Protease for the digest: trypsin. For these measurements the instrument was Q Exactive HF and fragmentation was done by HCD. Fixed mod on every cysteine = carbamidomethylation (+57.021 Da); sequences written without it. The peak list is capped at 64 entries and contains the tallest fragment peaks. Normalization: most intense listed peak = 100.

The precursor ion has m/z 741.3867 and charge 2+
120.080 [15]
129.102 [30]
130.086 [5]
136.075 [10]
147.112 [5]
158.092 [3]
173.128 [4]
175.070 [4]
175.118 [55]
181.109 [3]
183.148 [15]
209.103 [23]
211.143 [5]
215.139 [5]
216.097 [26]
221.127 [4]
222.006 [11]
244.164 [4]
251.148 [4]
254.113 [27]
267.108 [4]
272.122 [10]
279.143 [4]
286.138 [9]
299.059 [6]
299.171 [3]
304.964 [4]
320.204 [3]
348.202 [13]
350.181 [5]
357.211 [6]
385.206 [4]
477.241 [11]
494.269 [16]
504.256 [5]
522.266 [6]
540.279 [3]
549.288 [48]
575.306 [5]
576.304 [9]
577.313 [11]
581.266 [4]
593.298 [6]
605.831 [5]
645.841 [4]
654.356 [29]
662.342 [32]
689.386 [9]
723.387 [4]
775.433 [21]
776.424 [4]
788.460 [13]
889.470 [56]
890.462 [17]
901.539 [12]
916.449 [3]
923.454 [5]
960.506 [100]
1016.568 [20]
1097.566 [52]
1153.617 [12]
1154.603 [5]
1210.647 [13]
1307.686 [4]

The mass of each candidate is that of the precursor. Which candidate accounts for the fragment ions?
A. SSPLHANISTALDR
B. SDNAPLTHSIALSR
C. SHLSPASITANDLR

The peptide is SSPLHANISTALDR (A).

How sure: very strong, 99%
Annotation: 175.118 [y1], 575.306 [y5], 662.342 [y6], 775.433 [y7], 889.470 [y8], 960.506 [y9], 1097.566 [y10], 549.288 [y10 2+], 1210.647 [y11], 605.831 [y11 2+], 1307.686 [y12], 654.356 [y12 2+], 175.070 [b2], 272.122 [b3], 385.206 [b4], 522.266 [b5], 593.298 [b6], 540.279 [b11 2+], 158.092 [y1-NH3], 645.841 [y12-NH3 2+], 254.113 [b3-H2O], 504.256 [b5-H2O], 357.211 [a4], 494.269 [a5], 181.109 [int. HA-CO], 183.148 [int. PL-CO], 209.103 [int. HA], 211.143 [int. PL], 251.148 [int. LH], 299.171 [int. ANI], 348.202 [int. PLH]